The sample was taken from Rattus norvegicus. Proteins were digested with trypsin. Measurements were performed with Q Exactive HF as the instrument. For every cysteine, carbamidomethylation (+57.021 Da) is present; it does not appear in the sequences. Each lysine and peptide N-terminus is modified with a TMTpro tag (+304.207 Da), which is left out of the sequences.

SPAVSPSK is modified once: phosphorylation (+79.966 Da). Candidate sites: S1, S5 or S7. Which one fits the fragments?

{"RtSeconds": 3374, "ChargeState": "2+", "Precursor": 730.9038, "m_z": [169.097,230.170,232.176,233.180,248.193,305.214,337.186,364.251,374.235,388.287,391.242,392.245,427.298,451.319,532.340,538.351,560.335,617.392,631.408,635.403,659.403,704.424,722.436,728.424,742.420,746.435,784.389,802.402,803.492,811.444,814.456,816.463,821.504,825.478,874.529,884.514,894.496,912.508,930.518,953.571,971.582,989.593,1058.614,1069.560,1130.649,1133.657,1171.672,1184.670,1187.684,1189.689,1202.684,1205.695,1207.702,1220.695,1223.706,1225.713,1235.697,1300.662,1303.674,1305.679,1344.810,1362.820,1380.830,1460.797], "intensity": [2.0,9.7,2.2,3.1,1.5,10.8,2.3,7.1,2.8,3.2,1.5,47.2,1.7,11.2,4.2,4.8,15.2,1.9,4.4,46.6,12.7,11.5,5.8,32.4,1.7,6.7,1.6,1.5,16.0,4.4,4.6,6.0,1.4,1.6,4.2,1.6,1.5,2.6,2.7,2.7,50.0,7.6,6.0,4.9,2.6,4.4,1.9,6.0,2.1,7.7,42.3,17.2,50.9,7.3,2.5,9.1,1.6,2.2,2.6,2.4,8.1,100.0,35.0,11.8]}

Compatible with y2 at 538.351 and y3 at 635.403: S5. Not compatible: S7. There is a fit between b1 at 392.245, b3 at 560.335 and b4 at 659.403 and S5, and none between b1 at 392.245, b3 at 560.335 and b4 at 659.403 and S1. The site of modification is S5; the peptide is SPAVS(ph)PSK.

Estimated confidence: secure
Fragment ions:
- PA internal, 169.10
- cleaved tag, 305.21
- a1, 364.25
- b1, 392.25
- y1, 451.32
- a3, 532.34
- y2, 538.35
- b3, 560.34
- y3-H2O, 617.39
- a4, 631.41
- y3, 635.40
- b4, 659.40
- y4-H3PO4, 704.42
- b5-H3PO4, 728.42
- y4-H2O, 784.39
- y4, 802.40
- y5-H3PO4, 803.49
- b6-H3PO4, 825.48
- y6-H3PO4, 874.53
- b7-H3PO4, 912.51
- y7-H3PO4, 971.58
- y7, 1069.56
- precursor, 1460.80